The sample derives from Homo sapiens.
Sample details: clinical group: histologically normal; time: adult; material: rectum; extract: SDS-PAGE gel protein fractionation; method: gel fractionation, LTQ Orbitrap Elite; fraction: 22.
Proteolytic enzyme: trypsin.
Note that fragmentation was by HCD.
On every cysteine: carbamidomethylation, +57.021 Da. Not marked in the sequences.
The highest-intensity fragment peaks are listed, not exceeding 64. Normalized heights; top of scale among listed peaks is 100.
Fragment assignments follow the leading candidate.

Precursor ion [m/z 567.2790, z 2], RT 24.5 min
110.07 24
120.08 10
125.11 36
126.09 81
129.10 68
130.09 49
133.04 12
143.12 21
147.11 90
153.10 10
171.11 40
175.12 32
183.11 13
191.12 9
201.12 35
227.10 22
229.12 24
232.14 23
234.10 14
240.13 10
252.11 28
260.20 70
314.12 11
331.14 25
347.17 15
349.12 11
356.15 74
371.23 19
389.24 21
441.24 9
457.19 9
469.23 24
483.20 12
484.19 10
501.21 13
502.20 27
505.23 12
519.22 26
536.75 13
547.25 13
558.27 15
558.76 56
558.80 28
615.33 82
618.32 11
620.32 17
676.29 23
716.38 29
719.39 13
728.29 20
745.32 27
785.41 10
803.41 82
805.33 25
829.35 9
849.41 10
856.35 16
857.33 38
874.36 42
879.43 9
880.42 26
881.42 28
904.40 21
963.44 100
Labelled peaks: 147.11 (y1 +K), 260.20 (y2 +I), 389.24 (y3 +E), 615.33 (y5 +PE), 716.38 (y6 +T), 803.41 (y7 +S), 963.44 (y8 +C), 171.11 (b1 +[Acetyl]-K), 331.14 (b2 +C), 519.22 (b4 +ST), 745.32 (b6 +PE), 874.36 (b7 +E), 129.10 (y1-H2O), 130.09 (y1-NH3), 371.23 (y3-H2O), 785.41 (y7-H2O), 314.12 (b2-NH3), 501.21 (b4-H2O), 502.20 (b4-NH3), 728.29 (b6-NH3), 856.35 (b7-H2O), 857.33 (b7-NH3), 143.12 (a1), 558.27 (p-H2O++), 558.76 (p-NH3++), 227.10 (PE internal), 349.12 (CST internal), 356.15 (PEE internal), 457.19 (TPEE internal), 469.23 (PEEI internal), 133.04 (imm(C(cam)))
Rank 1: [Acetyl]-KCSTPEEIK (confidence 0.99)
Modified residues: acetylation on the N-terminus
Formula: C47H80N12O18S
Monoisotopic mass: 1132.5434 Da
Precursor error: +0.0 ppm
Cleavages seen: 7 of 8
Protein: Destrin (DSTN, P60981)
Protein's organism: Homo sapiens